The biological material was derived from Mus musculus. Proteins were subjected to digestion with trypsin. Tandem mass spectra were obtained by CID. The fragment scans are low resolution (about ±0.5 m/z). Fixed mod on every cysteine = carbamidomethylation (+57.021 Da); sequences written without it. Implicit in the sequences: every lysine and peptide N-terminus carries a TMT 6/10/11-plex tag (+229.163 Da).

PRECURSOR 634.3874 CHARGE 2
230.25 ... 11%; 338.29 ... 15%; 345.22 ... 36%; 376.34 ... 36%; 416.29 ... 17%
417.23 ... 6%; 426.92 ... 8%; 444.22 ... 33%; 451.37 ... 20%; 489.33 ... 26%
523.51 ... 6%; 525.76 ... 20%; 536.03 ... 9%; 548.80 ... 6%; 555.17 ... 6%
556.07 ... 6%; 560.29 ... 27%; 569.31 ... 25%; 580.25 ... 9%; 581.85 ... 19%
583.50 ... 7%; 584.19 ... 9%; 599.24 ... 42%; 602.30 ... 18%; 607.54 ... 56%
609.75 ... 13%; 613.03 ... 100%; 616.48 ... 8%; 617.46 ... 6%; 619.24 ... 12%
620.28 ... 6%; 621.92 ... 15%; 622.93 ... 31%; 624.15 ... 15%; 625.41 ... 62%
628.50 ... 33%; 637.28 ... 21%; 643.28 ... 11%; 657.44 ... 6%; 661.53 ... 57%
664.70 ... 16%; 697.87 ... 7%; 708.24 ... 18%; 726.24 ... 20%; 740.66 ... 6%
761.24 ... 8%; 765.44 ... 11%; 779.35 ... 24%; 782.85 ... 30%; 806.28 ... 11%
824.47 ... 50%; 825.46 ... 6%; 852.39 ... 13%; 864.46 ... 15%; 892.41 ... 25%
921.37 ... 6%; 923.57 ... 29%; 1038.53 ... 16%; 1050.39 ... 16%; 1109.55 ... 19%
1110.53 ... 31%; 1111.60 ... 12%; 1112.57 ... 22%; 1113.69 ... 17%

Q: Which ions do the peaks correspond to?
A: {"376.34": "y1 +K", "489.33": "y2 +L", "560.29": "y3 +A", "661.53": "y4 +T", "824.47": "y5 +Y", "923.57": "y6 +V", "345.22": "b1 +D", "444.22": "b2 +V", "708.24": "b4 +YT", "779.35": "b5 +A", "892.41": "b6 +L", "416.29": "a2", "864.46": "a6", "625.41": "parent-H2O++", "825.46": "y5 isotope"}

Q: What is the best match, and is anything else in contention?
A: {"DVYTALK": "99%"}

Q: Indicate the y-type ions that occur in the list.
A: y1, y2, y3, y4, y5 and y6.

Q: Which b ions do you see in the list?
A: b1, b2, b4, b5 and b6.

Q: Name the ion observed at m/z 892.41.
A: For m/z 892.41, the assignment is b6: the first 6 residues (DVYTAL), charge 1+.